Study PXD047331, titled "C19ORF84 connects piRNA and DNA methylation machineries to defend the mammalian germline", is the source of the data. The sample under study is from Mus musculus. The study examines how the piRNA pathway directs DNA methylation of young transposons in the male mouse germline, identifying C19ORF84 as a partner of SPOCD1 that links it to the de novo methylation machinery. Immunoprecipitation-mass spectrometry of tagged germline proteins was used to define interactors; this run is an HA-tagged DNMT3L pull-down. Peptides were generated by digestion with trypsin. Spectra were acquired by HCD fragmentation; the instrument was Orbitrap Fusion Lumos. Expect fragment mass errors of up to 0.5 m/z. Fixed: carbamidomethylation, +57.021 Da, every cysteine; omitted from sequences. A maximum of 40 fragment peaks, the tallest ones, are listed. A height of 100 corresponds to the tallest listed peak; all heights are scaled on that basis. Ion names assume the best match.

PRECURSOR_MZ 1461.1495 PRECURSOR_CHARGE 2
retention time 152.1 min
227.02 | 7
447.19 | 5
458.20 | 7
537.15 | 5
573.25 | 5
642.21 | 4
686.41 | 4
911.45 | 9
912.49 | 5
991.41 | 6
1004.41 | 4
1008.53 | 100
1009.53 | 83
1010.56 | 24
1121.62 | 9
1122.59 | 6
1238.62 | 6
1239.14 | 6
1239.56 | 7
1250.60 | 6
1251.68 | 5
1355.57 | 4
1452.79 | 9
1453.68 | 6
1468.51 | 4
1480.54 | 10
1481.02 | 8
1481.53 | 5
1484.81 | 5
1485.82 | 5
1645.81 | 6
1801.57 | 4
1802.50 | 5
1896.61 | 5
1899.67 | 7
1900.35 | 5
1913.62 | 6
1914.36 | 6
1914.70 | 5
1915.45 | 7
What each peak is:
y4 458.20
y5 +D 573.25
y6 +L 686.41
y9 +PGA 911.45
y10 +P 1008.53
y11 +L 1121.62
y12 +E 1250.60
y14 +SF 1484.81
b4 447.19
b15 1913.62
b15-NH3 1896.61
parent-NH3^2 1452.79
y9 M+1 912.49
y11 M+1 1122.59
y12 M+1 1251.68
y14 M+1 1485.82
Plausible peptides:
1. TQGCPEWCEECSFELPPGALDGLLR 90%
Mods: only the fixed ones
Theoretical neutral mass: 2920.2830 Da
Cleavages seen: 9 of 24
Protein: Rab11 family-interacting protein 5 (Rab11fip5, Q8R361)
Residues: 63-87
Organism: Mus musculus
Measured neutral mass: 2920.284 Da
Stretches of unproven order: T1-C4, P5-C11, S12-F13, P17-A19, G22-R25